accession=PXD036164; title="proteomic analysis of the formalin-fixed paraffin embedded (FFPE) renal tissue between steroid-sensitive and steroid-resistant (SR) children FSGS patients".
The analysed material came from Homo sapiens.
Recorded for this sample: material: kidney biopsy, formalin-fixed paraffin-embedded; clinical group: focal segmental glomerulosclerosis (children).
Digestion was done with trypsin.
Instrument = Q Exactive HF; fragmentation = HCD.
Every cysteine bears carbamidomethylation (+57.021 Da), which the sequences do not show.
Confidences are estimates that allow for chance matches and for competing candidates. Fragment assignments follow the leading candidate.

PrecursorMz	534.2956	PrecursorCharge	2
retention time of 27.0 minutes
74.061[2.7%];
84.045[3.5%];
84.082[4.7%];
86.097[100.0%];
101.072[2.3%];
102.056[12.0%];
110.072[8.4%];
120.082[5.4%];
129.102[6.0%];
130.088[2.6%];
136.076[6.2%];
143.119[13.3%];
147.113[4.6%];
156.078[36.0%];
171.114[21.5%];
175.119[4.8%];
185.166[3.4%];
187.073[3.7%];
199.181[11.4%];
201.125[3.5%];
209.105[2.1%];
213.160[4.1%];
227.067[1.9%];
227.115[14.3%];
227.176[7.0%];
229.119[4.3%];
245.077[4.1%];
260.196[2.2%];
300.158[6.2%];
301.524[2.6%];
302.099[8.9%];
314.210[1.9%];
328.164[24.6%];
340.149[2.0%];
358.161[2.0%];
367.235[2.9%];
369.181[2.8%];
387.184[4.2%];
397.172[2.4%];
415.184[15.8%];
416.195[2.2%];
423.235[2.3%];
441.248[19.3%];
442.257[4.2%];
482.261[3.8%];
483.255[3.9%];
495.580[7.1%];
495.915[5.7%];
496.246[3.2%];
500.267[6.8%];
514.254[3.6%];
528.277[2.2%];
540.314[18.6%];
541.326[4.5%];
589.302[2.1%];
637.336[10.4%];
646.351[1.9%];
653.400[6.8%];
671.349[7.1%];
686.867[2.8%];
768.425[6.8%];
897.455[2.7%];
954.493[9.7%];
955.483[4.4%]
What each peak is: 147.113 = y1 +K; 260.196 = y2 +L; 768.425 = y6; 954.493 = y8 +DA; 229.119 = b2 +LD; 300.158 = b3 +A; 129.102 = y1-H2O; 130.088 = y1-NH3; 500.267 = y4-H2O; 201.125 = a2; 84.045 = E-H2O immonium; 84.082 = K-NH3 immonium; 86.097 = L/I immonium; 102.056 = E immonium; 110.072 = H immonium
Candidate: LDAHIEELK
Match probability: 95%
Calculated mass: 1066.5659 Da
Matched intensity: 35%
Bonds covered: 5 of 8
Source protein: Centrosomal protein of 63 kDa (CEP63, Q96MT8)
Residues whose order the peaks leave open: H4-E7